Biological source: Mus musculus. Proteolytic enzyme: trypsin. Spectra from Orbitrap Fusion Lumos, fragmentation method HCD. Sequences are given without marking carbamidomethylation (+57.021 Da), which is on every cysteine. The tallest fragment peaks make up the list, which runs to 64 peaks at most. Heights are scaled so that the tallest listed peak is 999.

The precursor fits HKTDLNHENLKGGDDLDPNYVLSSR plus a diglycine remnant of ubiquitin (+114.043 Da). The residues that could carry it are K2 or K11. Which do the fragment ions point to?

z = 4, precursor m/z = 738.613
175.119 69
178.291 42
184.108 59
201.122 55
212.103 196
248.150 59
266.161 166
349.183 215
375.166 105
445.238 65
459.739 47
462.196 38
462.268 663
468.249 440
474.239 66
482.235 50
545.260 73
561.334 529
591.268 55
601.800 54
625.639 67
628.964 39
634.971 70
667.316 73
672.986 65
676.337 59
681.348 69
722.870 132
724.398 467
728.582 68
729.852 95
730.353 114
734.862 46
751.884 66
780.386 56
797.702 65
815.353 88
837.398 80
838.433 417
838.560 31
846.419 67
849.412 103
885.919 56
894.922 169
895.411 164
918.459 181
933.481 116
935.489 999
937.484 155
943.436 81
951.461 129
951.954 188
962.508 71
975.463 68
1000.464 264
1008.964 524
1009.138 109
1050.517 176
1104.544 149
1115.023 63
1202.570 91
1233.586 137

K11 carries the modification: HKTDLNHENLK(gg)GGDDLDPNYVLSSR. Placement on K11 fits b(2) at 266.161, b(8) at 975.463 and b(10) at 1202.570; placement on K2 does not.

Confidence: 99%
Identified fragments: 175.119 -> y(1), 184.108 -> b(3)^2, 201.122 -> int(LS), 212.103 -> int(PN), 248.150 -> b(2)-18, 266.161 -> b(2), 349.183 -> y(3), 375.166 -> int(PNY), 445.238 -> y(4)-17, 459.739 -> y(8)-17^2, 462.268 -> y(4), 468.249 -> y(8)^2, 482.235 -> b(4), 545.260 -> b(9)^2, 561.334 -> y(5), 601.800 -> b(10)^2, 672.986 -> b(17)^3, 722.870 -> b(11)^2, 724.398 -> y(6), 797.702 -> b(20)^3, 837.398 -> b(14)^2, 838.433 -> y(7), 846.419 -> b(7), 885.919 -> b(15)-18^2, 894.922 -> b(15)^2, 918.459 -> y(8)-17, 935.489 -> y(8), 951.461 -> b(16)^2, 975.463 -> b(8), 1000.464 -> b(17)-17^2, 1008.964 -> b(17)^2, 1050.517 -> y(9), 1202.570 -> b(10)